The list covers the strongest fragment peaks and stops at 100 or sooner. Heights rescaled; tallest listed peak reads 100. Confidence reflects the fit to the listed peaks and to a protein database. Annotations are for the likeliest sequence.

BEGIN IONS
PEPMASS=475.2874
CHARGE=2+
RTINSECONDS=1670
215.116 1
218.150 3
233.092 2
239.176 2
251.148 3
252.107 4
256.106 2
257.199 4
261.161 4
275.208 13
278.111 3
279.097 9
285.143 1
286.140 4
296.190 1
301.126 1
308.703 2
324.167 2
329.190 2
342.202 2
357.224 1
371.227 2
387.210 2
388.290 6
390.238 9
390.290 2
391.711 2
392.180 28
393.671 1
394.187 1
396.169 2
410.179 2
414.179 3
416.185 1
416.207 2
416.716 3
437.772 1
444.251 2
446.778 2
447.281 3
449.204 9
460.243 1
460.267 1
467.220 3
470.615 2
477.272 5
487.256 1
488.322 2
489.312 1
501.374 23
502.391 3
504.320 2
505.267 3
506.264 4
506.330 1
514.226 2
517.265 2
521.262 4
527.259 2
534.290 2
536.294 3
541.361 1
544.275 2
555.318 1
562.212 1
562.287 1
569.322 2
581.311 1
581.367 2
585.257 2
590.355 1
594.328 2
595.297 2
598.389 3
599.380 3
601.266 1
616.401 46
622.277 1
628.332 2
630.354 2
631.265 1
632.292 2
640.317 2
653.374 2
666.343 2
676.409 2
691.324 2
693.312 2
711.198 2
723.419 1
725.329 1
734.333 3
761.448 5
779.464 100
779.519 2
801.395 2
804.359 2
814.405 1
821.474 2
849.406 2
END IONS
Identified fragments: y2 275.208; y3 388.290; y4 501.374; y5 616.401; y5^2 308.703; y6 779.464; y6^2 390.238; y7^2 446.778; b4 449.204; b5 562.287; y5-H2O 598.389; y5-NH3 599.380; y6-H2O 761.448; y7-H2O^2 437.772; b5-H2O 544.275; a5 534.290; int YD 279.097; int DLI 342.202; int LYD 392.180; int LYDL 505.267
Putative peptide: GLYDLIKK [99%]
Mods: none
Calculated mass: 948.5644 Da
Mass error: -4.4 ppm
Explained intensity: 62%
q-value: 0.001
Observed mass: 948.560 Da

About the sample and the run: Source organism: Flavobacterium sp. F52. Digestion of the proteins employed trypsin. Instrument used: Orbitrap Fusion.